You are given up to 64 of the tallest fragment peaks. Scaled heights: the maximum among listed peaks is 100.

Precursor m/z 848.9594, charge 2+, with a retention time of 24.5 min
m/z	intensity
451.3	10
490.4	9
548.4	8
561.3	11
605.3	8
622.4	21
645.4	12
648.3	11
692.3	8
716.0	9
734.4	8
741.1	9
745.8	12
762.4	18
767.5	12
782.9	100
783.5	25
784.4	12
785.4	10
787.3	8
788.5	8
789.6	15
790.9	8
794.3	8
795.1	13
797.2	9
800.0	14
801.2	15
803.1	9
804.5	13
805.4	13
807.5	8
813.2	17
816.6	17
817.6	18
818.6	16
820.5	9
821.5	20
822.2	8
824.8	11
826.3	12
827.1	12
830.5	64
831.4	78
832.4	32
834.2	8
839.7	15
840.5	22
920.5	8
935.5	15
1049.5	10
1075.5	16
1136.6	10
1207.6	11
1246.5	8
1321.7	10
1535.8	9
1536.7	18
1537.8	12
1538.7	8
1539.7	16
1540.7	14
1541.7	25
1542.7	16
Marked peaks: 451.3 (y1), 622.4 (y3), 935.5 (y6), 1049.5 (y7), 1136.6 (y8), 1207.6 (y9), 1321.7 (y10), 490.4 (b2), 561.3 (b3), 648.3 (b4), 762.4 (b5), 1075.5 (b8), 1246.5 (b10), 548.4 (y2-17), 605.3 (y3-17), 830.5 (y5-18), 831.4 (b6-18), 734.4 (y4-17 or a5), 832.4 (b6-18+i)
Best hit: (+304.21)-ANASNSPEGNK(+304.21)
Estimated confidence: 99%
Could also be: none in contention
PTMs: a TMTpro tag on the N-terminus and a TMTpro tag on K11
Elemental formula: C58[13C]14H119N17[15N]4O25
Calculated mass: 1695.9037 Da
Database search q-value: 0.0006
Measured neutral mass: 1695.904 Da

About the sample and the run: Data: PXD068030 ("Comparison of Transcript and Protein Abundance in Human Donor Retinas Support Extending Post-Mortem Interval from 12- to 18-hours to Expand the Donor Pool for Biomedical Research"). The specimen is from Homo sapiens. The protease used was trypsin. Instrument: Orbitrap Eclipse; fragmentation: CID. The fragment scans are low resolution (about ±0.5 m/z).